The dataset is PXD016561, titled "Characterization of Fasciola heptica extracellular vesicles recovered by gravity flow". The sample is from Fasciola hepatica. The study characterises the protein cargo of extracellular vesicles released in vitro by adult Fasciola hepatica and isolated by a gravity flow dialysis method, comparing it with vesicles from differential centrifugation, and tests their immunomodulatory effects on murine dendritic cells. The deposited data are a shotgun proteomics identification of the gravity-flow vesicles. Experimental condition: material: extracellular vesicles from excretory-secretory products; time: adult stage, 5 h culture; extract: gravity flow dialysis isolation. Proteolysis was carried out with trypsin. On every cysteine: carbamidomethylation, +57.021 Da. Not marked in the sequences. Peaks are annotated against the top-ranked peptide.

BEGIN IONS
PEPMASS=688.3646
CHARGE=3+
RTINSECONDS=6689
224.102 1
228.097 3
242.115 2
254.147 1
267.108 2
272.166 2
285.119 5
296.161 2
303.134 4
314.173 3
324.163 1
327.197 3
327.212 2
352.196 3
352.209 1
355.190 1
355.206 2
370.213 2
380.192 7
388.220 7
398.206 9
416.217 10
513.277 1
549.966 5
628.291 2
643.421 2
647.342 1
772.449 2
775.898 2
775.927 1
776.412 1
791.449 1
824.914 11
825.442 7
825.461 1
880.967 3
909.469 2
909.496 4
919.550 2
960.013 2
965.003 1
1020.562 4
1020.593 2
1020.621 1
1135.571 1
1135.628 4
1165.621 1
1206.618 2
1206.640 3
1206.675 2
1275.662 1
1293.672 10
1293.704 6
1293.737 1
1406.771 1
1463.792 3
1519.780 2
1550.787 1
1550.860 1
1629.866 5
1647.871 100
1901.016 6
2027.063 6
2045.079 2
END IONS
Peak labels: 1647.871 = y15, 416.217 = b5, 1293.672 = y11, 398.206 = b5-H2O, 388.220 = a5, 1901.016 = y18-H2O, 1629.866 = y15-H2O, 285.119 = b4-H2O, 909.496 = y17++, 1135.628 = y9, 303.134 = b4, 1463.792 = y13, 1206.640 = y10, 228.097 = b3-H2O, 880.967 = y16++, 919.550 = y7, 242.115 = internal PSG, 643.421 = y5, 775.898 = y14++, 960.013 = y18++, 1020.593 = y8, 1550.787 = y14, 1275.662 = y11-H2O, 224.102 = internal PSG-H2O, 1406.771 = y12, 513.277 = b6, 647.342 = y11++
Plausible peptides:
  GSTGLPSGISADTFENIIRK: 99%
Modified residues: none | Formula: C89H147N25O31 | Share of listed intensity explained: 66% | Bond coverage: 13 of 19 | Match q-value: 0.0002 | Protein match: Uncharacterized protein (D915_005063, A0A4E0S186) | Location: 50-69 | Species: Fasciola hepatica | Measured neutral mass: 2062.072 Da